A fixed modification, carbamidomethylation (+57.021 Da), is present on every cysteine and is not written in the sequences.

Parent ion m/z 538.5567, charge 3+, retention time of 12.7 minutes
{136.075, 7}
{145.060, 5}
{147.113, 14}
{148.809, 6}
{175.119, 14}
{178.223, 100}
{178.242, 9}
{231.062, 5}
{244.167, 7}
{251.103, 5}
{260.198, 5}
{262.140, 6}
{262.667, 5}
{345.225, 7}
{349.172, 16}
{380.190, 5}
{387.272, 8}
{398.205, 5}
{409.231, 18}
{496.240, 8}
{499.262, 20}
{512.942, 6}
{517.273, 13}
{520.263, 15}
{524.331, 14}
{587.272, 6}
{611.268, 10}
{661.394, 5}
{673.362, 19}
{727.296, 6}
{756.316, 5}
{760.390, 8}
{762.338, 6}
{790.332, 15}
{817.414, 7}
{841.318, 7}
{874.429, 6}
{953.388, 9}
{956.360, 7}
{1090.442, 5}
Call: KGTQQDDDDDFSDK
Match confidence: near certain, 99%
Mods: none | Elemental formula: C64H96N18O31 | Monoisotopic mass: 1612.6489 Da | Matched intensity: 16% | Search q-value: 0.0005
Peaks accounted for: y(3)+ 349.172, y(1)+ 147.113, y(5)+ 611.268, y(4)+ 496.240, y(7)+ 841.318, y(2)+ 262.140, b(7)-NH3+ 756.316, b(4)-NH3+ 398.205
Further peaks fit a co-eluting peptide: SRQDSSEYHHLVR [z=3] - y(1)+ 175.119, y(3)+ 387.272, y(4)+ 524.331, y(5)+ 661.394, b(7)+ 790.332

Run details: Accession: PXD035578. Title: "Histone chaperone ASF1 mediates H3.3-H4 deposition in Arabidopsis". The sample derives from Arabidopsis thaliana. Sample details: strain: Col-0; method: IP-MS, 140 min gradient, Orbitrap. The sample was digested using trypsin. Spectra were acquired by HCD fragmentation.